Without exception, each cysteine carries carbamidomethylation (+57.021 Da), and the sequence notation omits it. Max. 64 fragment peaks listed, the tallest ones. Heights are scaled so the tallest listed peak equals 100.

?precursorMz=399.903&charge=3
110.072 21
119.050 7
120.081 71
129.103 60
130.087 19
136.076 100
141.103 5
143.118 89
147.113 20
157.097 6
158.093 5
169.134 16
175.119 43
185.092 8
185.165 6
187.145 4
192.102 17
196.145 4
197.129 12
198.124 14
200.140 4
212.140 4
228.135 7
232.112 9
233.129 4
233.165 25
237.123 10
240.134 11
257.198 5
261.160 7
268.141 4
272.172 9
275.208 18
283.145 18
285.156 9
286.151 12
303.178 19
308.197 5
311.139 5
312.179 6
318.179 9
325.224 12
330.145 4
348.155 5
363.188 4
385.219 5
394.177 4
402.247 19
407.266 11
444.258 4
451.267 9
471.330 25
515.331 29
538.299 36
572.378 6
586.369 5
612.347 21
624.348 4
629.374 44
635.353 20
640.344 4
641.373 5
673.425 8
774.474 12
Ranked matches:
  IFYTTTPVKK | 0.99
Modifications: none
Molecular formula: C58H92N12O15
Share of listed intensity explained: 38%
Bond coverage: 7 of 9
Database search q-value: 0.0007
Species: Mus musculus
Fragment ions: y1 at 147.113, y2 at 275.208, y4 at 471.330, y5 at 572.378, y6 at 673.425, y7 at 774.474, b2 at 261.160, y1-H2O at 129.103, y1-NH3 at 130.087, y2-H2O at 257.198, a2 at 233.165, int. PVK at 325.224, imm. F at 120.081, imm. Y at 136.076

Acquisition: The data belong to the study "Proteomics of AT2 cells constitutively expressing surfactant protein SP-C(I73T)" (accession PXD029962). Sample source (organism): Mus musculus. The sample: strain: C57BL/6J; material: isolated lung alveolar type 2 cells; genotype: wild type (WT/CreERT). Proteins were digested with trypsin. The peptide ions were fragmented by HCD; the mass spectrometer was Q Exactive HF.